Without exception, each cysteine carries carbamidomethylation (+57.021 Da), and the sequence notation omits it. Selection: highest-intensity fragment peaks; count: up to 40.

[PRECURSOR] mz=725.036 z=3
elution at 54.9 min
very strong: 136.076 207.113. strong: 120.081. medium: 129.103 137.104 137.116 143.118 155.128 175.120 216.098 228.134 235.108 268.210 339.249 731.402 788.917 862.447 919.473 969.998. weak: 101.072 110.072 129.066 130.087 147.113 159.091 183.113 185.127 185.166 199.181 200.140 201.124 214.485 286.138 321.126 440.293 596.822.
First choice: AYTNFDAER(+10.01)DALNIETAIK(+8.01) 0.99
Theoretical neutral mass: 2172.0818 Da | Bond coverage: 9 of 18 | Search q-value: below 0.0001 | Observed mass: 2172.086 Da | Residues the ladder does not order: A1-Y2, A7-E15
Matched peaks: F immonium (120.081), Y immonium (136.076), y1-H2O (137.116), y1 (155.128), internal AL (185.127), internal LN-CO (200.140), a2 (207.113), internal TN (216.098), internal LN (228.134), b2 (235.108), y2 (268.210), y3 (339.249), y4 (440.293), y13^2 (731.402), y14^2 (788.917), y15^2 (862.447), y16^2 (919.473), y17^2 (969.998)

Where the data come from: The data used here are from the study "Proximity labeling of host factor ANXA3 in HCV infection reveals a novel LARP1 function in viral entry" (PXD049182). Experimental condition: organism: Homo sapiens; hepatitis C virus; strain: Huh7.5; material: cell lysate streptavidin pull-down; extract: biotinylated proteins, streptavidin enrichment, in-gel trypsin digest. Enzyme: trypsin. Measured on Q Exactive (HCD).